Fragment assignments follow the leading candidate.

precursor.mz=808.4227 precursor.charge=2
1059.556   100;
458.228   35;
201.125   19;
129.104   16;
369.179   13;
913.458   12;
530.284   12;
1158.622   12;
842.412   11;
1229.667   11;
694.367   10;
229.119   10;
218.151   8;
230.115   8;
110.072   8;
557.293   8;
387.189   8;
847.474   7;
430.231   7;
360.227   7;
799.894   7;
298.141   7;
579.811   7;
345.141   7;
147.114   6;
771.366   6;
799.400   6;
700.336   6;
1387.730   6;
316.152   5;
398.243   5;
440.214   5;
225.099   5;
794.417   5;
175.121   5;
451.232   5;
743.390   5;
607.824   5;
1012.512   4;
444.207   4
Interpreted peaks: 147.114: y(1), 218.151: y(2), 360.227: y(4), 847.474: y(8), 1059.556: y(10), 530.284: y(10)^2, 1158.622: y(11), 579.811: y(11)^2, 1229.667: y(12), 1387.730: y(14), 694.367: y(14)^2, 229.119: b(2), 316.152: b(3), 387.189: b(4), 458.228: b(5), 557.293: b(6), 129.104: y(1)-H2O, 298.141: b(3)-H2O, 369.179: b(4)-H2O, 440.214: b(5)-H2O, 201.125: a(2), 430.231: a(5), 230.115: internal SAA, 700.336: internal PDKLMD
Best match: DISAAVPDKLMDAAAK
Estimated probability: 90%
PTMs: none
Molecular formula: C69H118N18O24S
Mass error: +1.3 ppm
Cleavages seen: 9 of 15
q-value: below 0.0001
Source protein: Uncharacterized protein (C3Y92_12070, A0A4P6HMH2)
Position in protein: 158-173

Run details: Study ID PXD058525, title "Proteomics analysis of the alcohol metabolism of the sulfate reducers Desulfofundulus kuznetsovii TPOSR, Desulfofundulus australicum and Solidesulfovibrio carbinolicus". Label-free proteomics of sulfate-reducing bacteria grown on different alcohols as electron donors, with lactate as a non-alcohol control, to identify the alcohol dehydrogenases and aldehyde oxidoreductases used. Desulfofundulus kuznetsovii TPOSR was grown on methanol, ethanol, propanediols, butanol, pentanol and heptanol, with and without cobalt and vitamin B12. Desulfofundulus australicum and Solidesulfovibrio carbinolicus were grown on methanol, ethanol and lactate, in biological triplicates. Proteolysis: trypsin. Run on Orbitrap Exploris 480, fragmented with HCD.